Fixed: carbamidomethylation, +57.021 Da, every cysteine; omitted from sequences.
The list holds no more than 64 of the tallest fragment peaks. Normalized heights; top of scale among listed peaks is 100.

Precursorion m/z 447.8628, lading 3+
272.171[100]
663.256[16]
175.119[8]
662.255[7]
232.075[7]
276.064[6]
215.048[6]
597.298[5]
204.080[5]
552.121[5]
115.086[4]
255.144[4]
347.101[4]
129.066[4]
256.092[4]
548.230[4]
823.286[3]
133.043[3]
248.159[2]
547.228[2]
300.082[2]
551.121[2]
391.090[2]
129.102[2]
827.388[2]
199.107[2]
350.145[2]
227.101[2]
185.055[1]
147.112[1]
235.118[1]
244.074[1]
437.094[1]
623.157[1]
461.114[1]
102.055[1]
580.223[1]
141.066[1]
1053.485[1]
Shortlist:
1. QCPETEPHDTK, good, 90%
Modified residues: only the fixed ones | Mass error: -0.1 ppm | Matched intensity: 8% | Bonds covered: 5 of 10 | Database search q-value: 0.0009 | Measured neutral mass: 1340.567 Da | Stretches of unproven order: Q1-C2, P3-E4, T5-E6, P7-D9
Ion assignments: {"102.055": "immonium E", "129.102": "y1-H2O", "133.043": "immonium C(cam)", "147.112": "y1", "248.159": "y2", "597.298": "y5", "827.388": "y7", "1053.485": "y9"}

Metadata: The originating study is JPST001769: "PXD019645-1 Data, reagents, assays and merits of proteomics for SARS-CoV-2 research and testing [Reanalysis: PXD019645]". The digest was prepared with trypsin. Which instrument? Orbitrap Fusion Lumos.